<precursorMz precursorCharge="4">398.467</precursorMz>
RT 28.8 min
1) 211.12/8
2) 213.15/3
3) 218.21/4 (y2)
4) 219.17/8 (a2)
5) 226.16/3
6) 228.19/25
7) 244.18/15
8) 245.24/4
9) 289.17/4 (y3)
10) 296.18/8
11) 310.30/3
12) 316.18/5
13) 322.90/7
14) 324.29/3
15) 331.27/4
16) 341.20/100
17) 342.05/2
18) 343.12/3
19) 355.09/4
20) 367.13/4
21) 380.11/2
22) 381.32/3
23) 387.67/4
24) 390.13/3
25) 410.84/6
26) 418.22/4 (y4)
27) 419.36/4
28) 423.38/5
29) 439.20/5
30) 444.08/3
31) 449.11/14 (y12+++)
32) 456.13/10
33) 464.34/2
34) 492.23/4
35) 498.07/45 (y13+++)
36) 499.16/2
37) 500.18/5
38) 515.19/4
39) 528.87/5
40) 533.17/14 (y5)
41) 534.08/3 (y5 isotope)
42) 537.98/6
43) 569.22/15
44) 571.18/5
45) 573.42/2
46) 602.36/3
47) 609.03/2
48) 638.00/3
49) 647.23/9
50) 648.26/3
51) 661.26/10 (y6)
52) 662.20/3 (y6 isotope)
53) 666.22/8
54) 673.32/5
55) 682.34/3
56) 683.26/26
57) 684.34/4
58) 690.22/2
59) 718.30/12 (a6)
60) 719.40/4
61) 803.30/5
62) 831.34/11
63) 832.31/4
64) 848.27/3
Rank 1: VFDRVEALKDEAAK (prob. 99%)
Molecular formula: C70H115N19O23
Calculated mass: 1589.8413 Da
Cleavages seen: 7 of 13
From protein: Aerobic glycerol-3-phosphate dehydrogenase (glpD, P18158)
Position in protein: 459-472
Observed mass: 1589.839 Da

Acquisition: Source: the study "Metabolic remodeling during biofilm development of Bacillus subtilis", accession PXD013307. Taxonomy: Bacillus subtilis subsp. subtilis NCIB 3610 = ATCC 6051 = DSM 10. Sample conditions: strain: NCIB 3610; material: pellicle biofilm cells; time: 32 h. Digested with trypsin. Which fragmentation method? HCD. Fragment m/z values are accurate only to about 0.5.